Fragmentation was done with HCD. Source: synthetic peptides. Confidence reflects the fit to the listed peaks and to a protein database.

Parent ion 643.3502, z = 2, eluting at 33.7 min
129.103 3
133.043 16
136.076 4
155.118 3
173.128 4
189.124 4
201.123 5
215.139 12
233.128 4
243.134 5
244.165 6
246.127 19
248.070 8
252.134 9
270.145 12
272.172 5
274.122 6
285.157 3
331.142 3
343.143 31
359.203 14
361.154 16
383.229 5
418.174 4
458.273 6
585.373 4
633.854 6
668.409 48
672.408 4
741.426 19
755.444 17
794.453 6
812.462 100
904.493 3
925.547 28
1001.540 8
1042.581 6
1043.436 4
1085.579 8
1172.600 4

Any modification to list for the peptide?
Yes. Modification list: carbamidomethylation on C3.

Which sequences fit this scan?
LSC(cam)IGSPIVSPR
Confidence: near certain

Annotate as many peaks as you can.
imm C(cam) at 133.043, a2 at 173.128, b2 at 201.123, int. C(cam)I-CO at 246.127, int. SC(cam) at 248.070, y2 at 272.172, int. C(cam)I at 274.122, int. C(cam)IG at 331.142, b3-H2O at 343.143, y3 at 359.203, b3 at 361.154, int. SC(cam)IG at 418.174, y4 at 458.273, y6 at 668.409, y7 at 755.444, y8-H2O at 794.453, y8 at 812.462, y9 at 925.547, y10 at 1085.579, y11 at 1172.600

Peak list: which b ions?
b2 and b3.